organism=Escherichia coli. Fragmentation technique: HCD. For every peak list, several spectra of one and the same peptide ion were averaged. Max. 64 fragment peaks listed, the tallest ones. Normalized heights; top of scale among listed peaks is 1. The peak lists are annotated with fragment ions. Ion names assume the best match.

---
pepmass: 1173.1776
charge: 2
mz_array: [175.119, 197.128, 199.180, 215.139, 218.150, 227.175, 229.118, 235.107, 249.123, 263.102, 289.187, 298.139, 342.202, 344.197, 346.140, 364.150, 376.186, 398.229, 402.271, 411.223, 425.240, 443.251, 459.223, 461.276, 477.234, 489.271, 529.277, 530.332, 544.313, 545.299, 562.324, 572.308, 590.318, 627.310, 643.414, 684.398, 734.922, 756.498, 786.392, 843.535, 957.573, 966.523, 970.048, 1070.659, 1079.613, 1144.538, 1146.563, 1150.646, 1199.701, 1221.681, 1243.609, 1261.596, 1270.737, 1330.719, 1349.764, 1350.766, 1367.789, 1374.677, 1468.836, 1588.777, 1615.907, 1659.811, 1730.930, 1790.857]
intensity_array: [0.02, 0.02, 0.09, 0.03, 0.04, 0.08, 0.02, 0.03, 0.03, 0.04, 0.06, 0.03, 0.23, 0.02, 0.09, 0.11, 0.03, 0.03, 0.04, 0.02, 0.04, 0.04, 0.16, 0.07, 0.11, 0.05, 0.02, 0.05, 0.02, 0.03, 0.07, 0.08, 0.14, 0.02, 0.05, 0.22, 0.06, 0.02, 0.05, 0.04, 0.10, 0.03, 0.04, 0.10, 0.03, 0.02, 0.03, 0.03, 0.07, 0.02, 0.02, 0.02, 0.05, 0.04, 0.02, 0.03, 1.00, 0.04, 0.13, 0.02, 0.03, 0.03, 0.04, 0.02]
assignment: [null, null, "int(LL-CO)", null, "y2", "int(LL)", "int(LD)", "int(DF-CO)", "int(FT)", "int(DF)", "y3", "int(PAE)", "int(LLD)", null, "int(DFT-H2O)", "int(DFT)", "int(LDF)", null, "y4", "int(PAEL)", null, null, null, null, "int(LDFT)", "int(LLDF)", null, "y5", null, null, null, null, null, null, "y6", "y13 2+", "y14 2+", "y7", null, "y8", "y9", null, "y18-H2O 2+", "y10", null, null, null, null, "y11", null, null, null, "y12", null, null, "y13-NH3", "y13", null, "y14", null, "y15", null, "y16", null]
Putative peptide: FLKLLDFTPAELNSLLQLAAK
Reliability: 99%
Other candidates: n/a
Theoretical neutral mass: 2344.3406 Da | Explained intensity: 72% | Bond coverage: 15 of 20 | Protein: Ornithine carbamoyltransferase subunit I (argI, P04391) | Order taken from the database: F1-L5, A20-K21